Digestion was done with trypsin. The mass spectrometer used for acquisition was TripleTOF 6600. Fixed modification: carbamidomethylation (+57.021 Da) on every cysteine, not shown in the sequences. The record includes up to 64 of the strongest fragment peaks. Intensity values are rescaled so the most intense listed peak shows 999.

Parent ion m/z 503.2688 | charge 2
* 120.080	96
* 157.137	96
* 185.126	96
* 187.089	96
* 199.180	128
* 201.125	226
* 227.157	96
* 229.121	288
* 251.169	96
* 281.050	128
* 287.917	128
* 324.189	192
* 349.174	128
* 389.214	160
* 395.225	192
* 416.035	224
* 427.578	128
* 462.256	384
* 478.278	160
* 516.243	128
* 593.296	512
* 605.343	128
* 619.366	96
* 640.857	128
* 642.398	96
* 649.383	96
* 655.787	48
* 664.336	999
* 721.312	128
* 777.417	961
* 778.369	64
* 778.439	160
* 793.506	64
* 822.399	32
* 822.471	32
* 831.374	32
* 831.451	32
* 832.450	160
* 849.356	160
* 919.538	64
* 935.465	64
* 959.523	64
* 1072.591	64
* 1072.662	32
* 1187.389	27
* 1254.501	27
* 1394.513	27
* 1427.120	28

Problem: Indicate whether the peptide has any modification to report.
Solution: The answer is no.

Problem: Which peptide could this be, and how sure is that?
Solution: EVIAMLDSK 0.99

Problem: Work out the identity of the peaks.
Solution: 201.125 a2 | 229.121 b2 | 324.189 b3-H2O | 349.174 y3 | 389.214 y7++ | 395.225 b4-H2O | 462.256 y4 | 593.296 y5 | 664.336 y6 | 777.417 y7

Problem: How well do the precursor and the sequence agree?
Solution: By calculation the m/z is 503.2679, which means an error of +1.8 ppm.